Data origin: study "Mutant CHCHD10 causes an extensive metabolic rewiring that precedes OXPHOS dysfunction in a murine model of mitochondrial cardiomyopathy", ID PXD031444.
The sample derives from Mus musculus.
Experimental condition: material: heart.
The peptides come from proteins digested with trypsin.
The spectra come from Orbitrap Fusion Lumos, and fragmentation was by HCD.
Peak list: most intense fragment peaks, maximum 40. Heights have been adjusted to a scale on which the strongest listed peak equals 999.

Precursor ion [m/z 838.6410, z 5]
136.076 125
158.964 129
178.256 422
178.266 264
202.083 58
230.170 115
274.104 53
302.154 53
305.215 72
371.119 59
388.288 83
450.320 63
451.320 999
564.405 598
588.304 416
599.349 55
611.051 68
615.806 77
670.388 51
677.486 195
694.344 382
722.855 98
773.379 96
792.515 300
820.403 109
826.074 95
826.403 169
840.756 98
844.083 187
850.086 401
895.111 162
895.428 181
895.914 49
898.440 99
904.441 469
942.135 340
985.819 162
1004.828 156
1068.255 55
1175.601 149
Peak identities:
* 451.320 = y(1)
* 564.405 = y(2)
* 677.486 = y(3)
* 792.515 = y(4)
* 1175.601 = b(7)
* 588.304 = b(7)²⁺
* 694.344 = b(9)²⁺
* 722.855 = b(10)²⁺
* 773.379 = b(11)²⁺
* 826.403 = b(17)³⁺
* 850.086 = b(18)³⁺
* 904.441 = b(19)³⁺
* 942.135 = b(20)³⁺
* 985.819 = b(21)³⁺
* 1004.828 = b(22)³⁺
* 202.083 = int(NS)
* 274.104 = int(DGT)
* 302.154 = int(LMG)
* 136.076 = imm. Y
* 305.215 = tag ion
Rank 1: (tmtpro)-QREEQAEPDGTEDAD(-h2o)K(tmtpro)SAYLMGLNSADLLK(tmtpro)
Reliability: 35%
Alternative assignments: (tmtpro)-QREEQAEPDGTEDADK(tmtpro)S(-h2o)AYLMGLNSADLLK(tmtpro) 20%; (tmtpro)-QREEQAEPDGTEDADK(tmtpro)SAYLMGLNS(-h2o)ADLLK(tmtpro) 15%; (tmtpro)-QREEQAEPDGTED(-h2o)ADK(tmtpro)SAYLMGLNSADLLK(tmtpro) 5%
These differ only in where the modification sits.